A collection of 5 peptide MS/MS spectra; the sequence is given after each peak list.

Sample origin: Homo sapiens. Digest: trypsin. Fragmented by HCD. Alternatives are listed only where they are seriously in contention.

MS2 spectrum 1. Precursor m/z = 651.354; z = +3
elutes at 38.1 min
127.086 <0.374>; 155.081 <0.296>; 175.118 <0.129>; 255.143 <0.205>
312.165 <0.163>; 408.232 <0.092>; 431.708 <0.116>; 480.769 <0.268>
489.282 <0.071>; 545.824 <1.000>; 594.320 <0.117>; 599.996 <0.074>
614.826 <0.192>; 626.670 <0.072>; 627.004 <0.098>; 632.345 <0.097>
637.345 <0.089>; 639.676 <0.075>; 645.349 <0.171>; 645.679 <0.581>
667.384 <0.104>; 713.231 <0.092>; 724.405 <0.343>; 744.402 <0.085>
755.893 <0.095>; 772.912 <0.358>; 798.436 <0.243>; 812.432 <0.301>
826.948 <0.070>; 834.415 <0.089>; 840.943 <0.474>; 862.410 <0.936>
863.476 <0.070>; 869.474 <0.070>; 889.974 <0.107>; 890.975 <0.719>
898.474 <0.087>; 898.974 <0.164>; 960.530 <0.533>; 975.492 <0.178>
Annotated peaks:
- 127.086: a2
- 155.081: b2
- 175.118: y1
- 255.143: y2-NH3
- 312.165: y3-NH3
- 408.232: b4
- 431.708: b10(2+)
- 480.769: y10-NH3(2+)
- 489.282: y10(2+)
- 545.824: y11(2+)
- 599.996: y19(3+)
- 614.826: b13(2+)
- 632.345: y20(3+)
- 645.349: prec-H2O(3+)
- 645.679: prec-NH3(3+)
- 667.384: y7
- 724.405: y8
- 744.402: y16(2+)
- 755.893: b17(2+)
- 772.912: y17(2+)
- 812.432: b18(2+)
- 834.415: a10
- 840.943: b19(2+)
- 862.410: b10
- 863.476: y9-NH3
- 890.975: y19-NH3(2+)
- 960.530: y10-NH3
- 975.492: b11
Sequence: GPPRGGPGGELPRGPAGLGPR
Chance of being right: 0.99
Other contenders: none
Chemical formula: C84H138N30O24
Intensity explained: 86%

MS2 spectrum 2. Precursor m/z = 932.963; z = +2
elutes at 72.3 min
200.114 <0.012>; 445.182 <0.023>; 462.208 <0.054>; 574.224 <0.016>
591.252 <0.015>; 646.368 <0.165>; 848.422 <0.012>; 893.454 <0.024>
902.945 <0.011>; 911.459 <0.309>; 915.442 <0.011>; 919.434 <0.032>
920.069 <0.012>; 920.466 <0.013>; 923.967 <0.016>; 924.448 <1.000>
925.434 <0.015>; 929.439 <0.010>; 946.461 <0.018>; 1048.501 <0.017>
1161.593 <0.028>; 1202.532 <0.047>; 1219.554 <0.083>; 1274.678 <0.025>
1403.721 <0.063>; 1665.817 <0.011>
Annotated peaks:
- 200.114: b1
- 445.182: b3-NH3
- 462.208: b3
- 574.224: b4-NH3
- 591.252: b4
- 646.368: y6
- 848.422: y8
- 923.967: prec-H2O(2+)
- 924.448: prec-NH3(2+)
- 929.439: b7-NH3
- 946.461: b7
- 1048.501: y10
- 1161.593: y11
- 1202.532: b10-NH3
- 1219.554: b10
- 1274.678: y12
- 1403.721: y13
- 1665.817: y15
Sequence: [+43.0058]-RFDEILEASDGIMVAR
Chance of being right: 0.99
Other contenders: none
Chemical formula: C79H129N23O27S
Intensity explained: 79%

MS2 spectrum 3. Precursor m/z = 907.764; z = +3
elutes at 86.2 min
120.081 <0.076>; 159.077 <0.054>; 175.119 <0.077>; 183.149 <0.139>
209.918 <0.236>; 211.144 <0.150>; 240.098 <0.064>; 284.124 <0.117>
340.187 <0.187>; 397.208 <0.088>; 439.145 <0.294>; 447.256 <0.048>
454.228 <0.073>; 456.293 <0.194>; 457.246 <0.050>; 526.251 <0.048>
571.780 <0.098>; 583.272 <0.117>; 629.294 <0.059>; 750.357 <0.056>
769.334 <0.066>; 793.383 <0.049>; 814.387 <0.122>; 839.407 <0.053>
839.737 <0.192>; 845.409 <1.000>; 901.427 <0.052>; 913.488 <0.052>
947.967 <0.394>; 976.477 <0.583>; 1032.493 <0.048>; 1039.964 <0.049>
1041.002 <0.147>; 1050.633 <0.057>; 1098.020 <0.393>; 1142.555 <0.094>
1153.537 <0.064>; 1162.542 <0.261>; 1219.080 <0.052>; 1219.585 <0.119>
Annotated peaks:
- 159.077: a2
- 175.119: y1
- 183.149: int(PL-CO)
- 211.144: int(PL)
- 284.124: b3
- 340.187: int(PLE)
- 397.208: b4
- 454.228: int(PLEN)
- 456.293: y4
- 457.246: y8(2+)
- 526.251: b5
- 571.780: y11(2+)
- 583.272: int(PLENE)
- 629.294: y12(2+)
- 750.357: y14(2+)
- 769.334: b7
- 814.387: y15(2+)
- 845.409: y24(3+)
- 901.427: prec-H2O(3+)
- 913.488: y8
- 947.967: y18(2+)
- 976.477: y19(2+)
- 1032.493: y20-NH3(2+)
- 1041.002: y20(2+)
- 1098.020: y21(2+)
- 1142.555: y11
- 1153.537: y22-H2O(2+)
- 1162.542: y22(2+)
- 1219.080: y23(2+)
- 1219.585: y23(2+) 13C
Sequence: DAPLENEGPGIQLEDGGDGREDAPLR picked at isotope +1
Chance of being right: 0.90
Other contenders: none
Chemical formula: C112H178N34O45
Intensity explained: 82%

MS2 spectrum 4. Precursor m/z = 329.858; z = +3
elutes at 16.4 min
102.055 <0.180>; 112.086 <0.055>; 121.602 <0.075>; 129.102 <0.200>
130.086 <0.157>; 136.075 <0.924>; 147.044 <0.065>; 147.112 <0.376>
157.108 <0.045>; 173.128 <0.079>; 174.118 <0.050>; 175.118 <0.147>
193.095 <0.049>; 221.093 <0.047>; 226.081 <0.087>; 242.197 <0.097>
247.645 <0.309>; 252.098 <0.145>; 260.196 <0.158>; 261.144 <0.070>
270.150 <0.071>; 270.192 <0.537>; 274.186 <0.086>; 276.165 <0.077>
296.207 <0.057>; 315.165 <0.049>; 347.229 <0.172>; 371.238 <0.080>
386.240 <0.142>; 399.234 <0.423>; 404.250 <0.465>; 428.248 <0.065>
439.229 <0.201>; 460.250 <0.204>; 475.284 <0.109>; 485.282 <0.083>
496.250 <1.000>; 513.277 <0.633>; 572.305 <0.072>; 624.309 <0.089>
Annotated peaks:
- 102.055: imm(E)
- 112.086: imm(R-NH3)
- 129.102: y1-H2O
- 130.086: y1-NH3
- 147.112: y1
- 174.118: y3(2+)
- 242.197: a2
- 260.196: y2
- 270.192: b2
- 347.229: y3
- 371.238: a3
- 386.240: y4-H2O
- 399.234: b3
- 404.250: y4
- 475.284: y5
- 485.282: a4
- 496.250: b4-NH3
- 513.277: b4
- 572.305: y6-NH3
- 624.309: b6-NH3
Sequence: RLENAGSLK
Chance of being right: 0.99
Other contenders: none
Chemical formula: C41H74N14O14
Intensity explained: 64%

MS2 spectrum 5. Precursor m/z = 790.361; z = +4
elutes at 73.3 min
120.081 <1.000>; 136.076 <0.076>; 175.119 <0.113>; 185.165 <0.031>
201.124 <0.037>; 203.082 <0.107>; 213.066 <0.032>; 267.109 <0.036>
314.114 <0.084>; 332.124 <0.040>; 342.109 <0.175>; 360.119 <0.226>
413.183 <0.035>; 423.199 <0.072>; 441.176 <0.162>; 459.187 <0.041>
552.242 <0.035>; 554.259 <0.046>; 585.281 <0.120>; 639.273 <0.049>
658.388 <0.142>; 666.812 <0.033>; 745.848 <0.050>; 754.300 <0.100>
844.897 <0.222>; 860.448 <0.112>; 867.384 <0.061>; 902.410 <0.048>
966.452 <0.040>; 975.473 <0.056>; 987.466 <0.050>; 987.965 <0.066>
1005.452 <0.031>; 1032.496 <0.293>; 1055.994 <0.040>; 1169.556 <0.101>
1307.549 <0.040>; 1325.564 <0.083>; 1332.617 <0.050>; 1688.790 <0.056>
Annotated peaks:
- 120.081: imm(F)
- 136.076: imm(Y)
- 175.119: y1
- 201.124: int(IS)
- 267.109: int(EH)
- 423.199: int(HGID)
- 585.281: y10(2+)
- 658.388: y5
- 666.812: y11(2+)
- 745.848: y13(2+)
- 844.897: y15(2+)
- 860.448: y7
- 902.410: y16(2+)
- 975.473: y8
- 987.466: y18(2+)
- 987.965: y18(2+) 13C
- 1032.496: y9
- 1055.994: y19(2+)
- 1169.556: y10
- 1332.617: y11
- 1688.790: y15
Sequence: [+42.0106]-FWEVISDEHGIDPTGTYHGDSDLQLER
Chance of being right: 0.99
Other contenders: none
Chemical formula: C139H200N36O49
Intensity explained: 66%